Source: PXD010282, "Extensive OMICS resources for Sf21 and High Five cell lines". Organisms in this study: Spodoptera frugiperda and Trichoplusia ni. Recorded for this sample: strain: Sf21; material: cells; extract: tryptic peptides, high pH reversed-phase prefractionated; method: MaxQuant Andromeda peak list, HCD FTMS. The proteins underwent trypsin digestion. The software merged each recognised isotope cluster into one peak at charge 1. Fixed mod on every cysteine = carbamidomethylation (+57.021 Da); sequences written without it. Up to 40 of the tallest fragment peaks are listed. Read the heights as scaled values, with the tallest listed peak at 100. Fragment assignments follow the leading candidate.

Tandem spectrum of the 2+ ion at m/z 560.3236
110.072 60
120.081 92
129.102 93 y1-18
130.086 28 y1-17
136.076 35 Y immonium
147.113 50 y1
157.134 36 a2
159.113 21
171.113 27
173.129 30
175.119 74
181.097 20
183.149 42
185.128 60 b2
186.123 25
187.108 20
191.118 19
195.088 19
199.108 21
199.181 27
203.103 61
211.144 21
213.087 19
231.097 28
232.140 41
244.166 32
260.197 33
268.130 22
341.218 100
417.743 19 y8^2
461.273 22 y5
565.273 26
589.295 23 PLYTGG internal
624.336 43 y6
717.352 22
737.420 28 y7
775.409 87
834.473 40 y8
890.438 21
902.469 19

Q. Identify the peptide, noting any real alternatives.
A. IATPLYTGGVK, 0.99

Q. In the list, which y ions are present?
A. y1, y5, y6, y7 and y8.

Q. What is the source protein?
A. Anoctamin (LOC118262208, A0A9R0CU26, Spodoptera frugiperda), residues 28 to 38 (not unique: other genes encoding it, 1).